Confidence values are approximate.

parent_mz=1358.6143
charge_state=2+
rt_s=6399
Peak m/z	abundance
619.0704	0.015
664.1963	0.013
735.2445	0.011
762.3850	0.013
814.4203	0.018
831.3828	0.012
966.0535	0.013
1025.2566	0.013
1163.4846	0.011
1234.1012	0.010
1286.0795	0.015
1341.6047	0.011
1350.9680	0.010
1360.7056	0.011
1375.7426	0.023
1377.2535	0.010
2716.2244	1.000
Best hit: GILQDMGVTDAFSDAADLSGM(ox)TEEVK
Probability: 50%
Not ruled out: GILQDM(ox)GVTDAFSDAADLSGMTEEVK (5%)
Localization is not certain.
Annotated peaks (top candidate): 2716.22 = prec; 814.42 = b8

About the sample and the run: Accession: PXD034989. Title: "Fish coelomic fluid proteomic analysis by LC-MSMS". Digestion protease: trypsin. Acquisition was done on timsTOF Pro.